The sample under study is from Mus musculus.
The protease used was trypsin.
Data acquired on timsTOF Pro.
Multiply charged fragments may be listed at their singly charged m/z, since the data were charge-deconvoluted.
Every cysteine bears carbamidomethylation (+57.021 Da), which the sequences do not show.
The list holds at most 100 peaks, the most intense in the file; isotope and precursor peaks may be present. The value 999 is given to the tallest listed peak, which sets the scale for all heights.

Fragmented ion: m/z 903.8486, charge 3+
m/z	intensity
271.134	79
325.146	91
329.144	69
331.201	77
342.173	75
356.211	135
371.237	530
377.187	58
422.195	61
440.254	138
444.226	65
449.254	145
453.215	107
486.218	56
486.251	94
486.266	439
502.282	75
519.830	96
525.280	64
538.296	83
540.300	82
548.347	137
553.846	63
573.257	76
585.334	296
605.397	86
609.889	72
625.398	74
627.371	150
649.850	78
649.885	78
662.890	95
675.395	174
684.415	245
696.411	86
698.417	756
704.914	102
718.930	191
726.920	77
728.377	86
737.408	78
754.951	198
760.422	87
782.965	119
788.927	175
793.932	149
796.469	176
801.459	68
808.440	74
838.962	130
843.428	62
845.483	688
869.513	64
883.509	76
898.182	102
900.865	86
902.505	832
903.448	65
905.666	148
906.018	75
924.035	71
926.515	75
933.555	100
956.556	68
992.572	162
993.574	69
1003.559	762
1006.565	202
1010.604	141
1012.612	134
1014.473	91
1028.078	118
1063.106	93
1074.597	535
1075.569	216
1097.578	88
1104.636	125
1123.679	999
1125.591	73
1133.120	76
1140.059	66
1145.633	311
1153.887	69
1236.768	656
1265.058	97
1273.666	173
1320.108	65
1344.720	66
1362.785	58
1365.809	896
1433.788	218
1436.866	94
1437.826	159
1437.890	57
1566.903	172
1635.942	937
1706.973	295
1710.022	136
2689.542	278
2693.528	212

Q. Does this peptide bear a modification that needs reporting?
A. No reportable modification.

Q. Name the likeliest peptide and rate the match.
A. GLLRPSTATLLLEAQAATGFLVDPVR - confident, 99%

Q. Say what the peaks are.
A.
371.237,y3
486.266,y4
585.334,y5
698.417,y6
845.483,y7
1003.559,y9
502.282,y9(2+)
1074.597,y10
1145.633,y11
1273.666,y12
1344.720,y13
793.932,y15(2+)
796.469,b8
449.254,b9(2+)
1010.604,b10
1123.679,b11
1236.768,b12
1365.809,b13
1436.866,b14
718.930,b14(2+)
782.965,b15(2+)
1635.942,b16
1706.973,b17
1006.565,b20(2+)
1063.106,b21(2+)
728.377,y14-H2O(2+)
440.254,b9-H2O(2+)
992.572,b10-H2O
609.889,b12-H2O(2+)
924.035,b19-H2O(2+)
898.182,prec-NH3(3+)
329.144,internal EAQ
993.574,b10-H2O M+1

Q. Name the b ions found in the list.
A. b8, b9, b10, b11, b12, b13, b14, b15, b16, b17, b20 and b21.

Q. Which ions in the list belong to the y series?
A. y3, y4, y5, y6, y7, y9, y10, y11, y12, y13 and y15.

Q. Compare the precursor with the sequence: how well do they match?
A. The theoretical value, m/z 903.8481, yields a relative error of +0.5 ppm.

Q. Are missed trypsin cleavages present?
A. Missed cleavages: none.